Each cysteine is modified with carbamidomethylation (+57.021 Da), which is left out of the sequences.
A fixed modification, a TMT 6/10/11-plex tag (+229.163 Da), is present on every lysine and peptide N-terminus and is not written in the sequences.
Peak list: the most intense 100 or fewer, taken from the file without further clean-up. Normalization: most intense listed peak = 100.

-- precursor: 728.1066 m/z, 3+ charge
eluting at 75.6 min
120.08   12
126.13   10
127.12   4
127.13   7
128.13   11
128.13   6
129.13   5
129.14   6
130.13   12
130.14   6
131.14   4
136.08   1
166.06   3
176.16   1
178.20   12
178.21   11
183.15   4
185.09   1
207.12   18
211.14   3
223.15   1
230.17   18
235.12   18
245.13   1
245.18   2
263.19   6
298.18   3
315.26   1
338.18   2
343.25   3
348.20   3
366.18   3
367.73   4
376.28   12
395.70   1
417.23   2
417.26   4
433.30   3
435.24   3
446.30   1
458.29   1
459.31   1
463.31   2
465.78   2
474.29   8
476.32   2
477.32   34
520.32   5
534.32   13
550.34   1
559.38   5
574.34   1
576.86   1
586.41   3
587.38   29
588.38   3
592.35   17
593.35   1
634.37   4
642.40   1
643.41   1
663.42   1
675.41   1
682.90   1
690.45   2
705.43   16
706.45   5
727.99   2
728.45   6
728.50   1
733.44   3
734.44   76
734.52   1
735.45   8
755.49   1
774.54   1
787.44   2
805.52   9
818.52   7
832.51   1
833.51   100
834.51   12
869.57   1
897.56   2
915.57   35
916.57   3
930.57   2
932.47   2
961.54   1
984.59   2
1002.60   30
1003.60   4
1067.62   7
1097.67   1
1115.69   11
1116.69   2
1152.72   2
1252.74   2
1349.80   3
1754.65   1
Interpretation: PFIFVPHISPLLDTK
Confidence in the match: very strong
Modified residues: only the fixed ones
Elemental formula: C101[13C]8H170N20[15N]2O24
Calculated monoisotopic mass: 2181.2967 Da
Precursor error: +0.6 ppm
Bonds covered: 13 of 14
Peak annotations: {"376.28": "y1", "477.32": "y2", "592.35": "y3", "705.43": "y4", "818.52": "y5", "915.57": "y6", "458.29": "y6++", "1002.60": "y7", "1115.69": "y8", "1252.74": "y9", "1349.80": "y10", "675.41": "y10++", "474.29": "b2", "587.38": "b3", "734.44": "b4", "833.51": "b5", "930.57": "b6", "1067.62": "b7", "534.32": "b7++", "634.37": "b9++", "682.90": "b10++", "459.31": "y2-H2O", "574.34": "y3-H2O", "897.56": "y6-H2O", "984.59": "y7-H2O", "1097.67": "y8-H2O", "446.30": "a2", "559.38": "a3", "706.45": "a4", "805.52": "a5", "183.15": "int(PL-CO)", "185.09": "int(SP)", "207.12": "int(PH-CO)", "211.14": "int(PL)", "235.12": "int(PH)", "298.18": "int(ISP)", "338.18": "int(HIS)", "348.20": "int(PHI)", "435.24": "int(PHIS)", "120.08": "imm. F", "230.17": "cleaved tag", "126.13": "tag reporter", "127.12": "tag reporter", "127.13": "tag reporter", "128.13": "tag reporter", "128.13": "tag reporter", "129.13": "tag reporter", "129.14": "tag reporter", "130.13": "tag reporter", "130.14": "tag reporter", "131.14": "tag reporter", "588.38": "b3 M+1", "593.35": "y3 M+1", "735.45": "b4 M+1", "834.51": "b5 M+1", "916.57": "y6 M+1", "1003.60": "y7 M+1", "1116.69": "y8 M+1"}

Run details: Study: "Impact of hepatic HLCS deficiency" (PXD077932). In terms of species, the sample is from Mus musculus. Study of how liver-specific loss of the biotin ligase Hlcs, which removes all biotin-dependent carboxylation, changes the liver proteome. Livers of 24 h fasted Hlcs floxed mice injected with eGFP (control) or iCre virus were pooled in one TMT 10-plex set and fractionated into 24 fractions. Recorded for this sample: run type: fraction series; material: liver; genotype: Hlcs floxed; time: 24 h fasted; tmt mix: eGFP-injected control and iCre-injected Hlcs liver knockout; fraction: 23. The peptides result from digestion with trypsin. Acquired on Orbitrap Fusion Lumos with HCD.